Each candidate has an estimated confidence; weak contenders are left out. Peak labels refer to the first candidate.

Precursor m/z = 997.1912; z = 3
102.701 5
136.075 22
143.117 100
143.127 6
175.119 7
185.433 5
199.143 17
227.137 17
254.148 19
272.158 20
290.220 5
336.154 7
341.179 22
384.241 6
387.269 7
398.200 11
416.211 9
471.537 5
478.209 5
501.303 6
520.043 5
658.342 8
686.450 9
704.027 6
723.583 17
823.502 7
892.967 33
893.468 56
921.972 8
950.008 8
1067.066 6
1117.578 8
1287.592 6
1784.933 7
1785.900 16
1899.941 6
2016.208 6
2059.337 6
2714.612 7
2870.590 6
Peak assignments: y1 at 175.119 | y3 at 387.269 | y6 at 686.450 | y7 at 823.502 | y16 at 1784.933 | y16++ at 892.967 | b2 at 272.158 | b4 at 416.211 | b6 at 658.342 | b2-H2O at 254.148 | b3-H2O at 341.179 | b4-H2O at 398.200 | a1 at 143.117 | int. TAY at 336.154 | imm. Y at 136.075 | y16++ isotope at 893.468
Interpretation: [+57.0215]-LTSGIEVTAYIPGEGHNLQEHSIVLVR
Match confidence: about even

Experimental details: Biological source: Streptomyces coelicolor A3(2). Experimental condition: strain: A3(2); material: 70S ribosome fraction; genotype: wild type; treatment: untreated. Proteins were cut into peptides with trypsin. Setup: Q Exactive, HCD.